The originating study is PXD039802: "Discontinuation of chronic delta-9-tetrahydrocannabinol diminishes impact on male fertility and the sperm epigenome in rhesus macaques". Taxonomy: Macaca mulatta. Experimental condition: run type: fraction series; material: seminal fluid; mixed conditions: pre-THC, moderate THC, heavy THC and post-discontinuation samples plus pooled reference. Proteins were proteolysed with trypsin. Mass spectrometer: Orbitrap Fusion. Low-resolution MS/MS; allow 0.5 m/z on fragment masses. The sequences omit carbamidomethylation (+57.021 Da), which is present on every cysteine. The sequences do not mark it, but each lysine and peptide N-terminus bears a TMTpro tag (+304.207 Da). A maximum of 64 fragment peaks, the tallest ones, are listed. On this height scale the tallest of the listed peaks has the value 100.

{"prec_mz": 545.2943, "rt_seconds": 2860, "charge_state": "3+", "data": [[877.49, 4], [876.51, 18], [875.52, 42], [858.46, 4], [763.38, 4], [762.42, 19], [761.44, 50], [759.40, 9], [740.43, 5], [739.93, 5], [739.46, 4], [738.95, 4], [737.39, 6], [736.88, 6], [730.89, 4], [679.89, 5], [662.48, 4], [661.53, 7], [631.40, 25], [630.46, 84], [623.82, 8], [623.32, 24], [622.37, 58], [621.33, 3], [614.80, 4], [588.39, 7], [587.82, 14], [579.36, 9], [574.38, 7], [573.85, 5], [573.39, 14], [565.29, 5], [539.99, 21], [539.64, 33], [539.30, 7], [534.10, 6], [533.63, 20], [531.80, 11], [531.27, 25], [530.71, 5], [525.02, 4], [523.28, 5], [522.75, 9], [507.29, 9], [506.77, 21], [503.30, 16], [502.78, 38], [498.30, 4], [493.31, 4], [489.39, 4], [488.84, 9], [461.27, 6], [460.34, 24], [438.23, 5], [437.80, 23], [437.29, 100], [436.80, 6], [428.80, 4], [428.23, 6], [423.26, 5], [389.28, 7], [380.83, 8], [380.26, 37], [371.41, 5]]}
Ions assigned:
380.26: b4++
389.28: y3
437.29: b5++
460.34: y4
461.27: y4 M+1
493.31: b2
502.78: b6++
506.77: y9++
522.75: b7-NH3++ or b7-H2O++
531.27: b7++
539.64: p-H2O+++
573.39: y5
587.82: b8++
622.37: b3
630.46: y6
631.40: y6 M+1
679.89: b10++
759.40: b4
761.44: y7
762.42: y7 M+1
875.52: y8
876.51: y8 M+1
Peptide candidates: {"STEHNMGLALTR": "99%"}
Monoisotopic mass: 1632.8578 Da
Precursor mass error: +2.0 ppm
Backbone bonds with an ion: 9 of 11
From protein: Alpha-1,6-mannosyl-glycoprotein 2-beta-N-acetylglucosaminyltransferase (MGAT2, G7MXP7)
Taxon: Macaca mulatta
Stretches of unproven order: S1-T2, T11-R12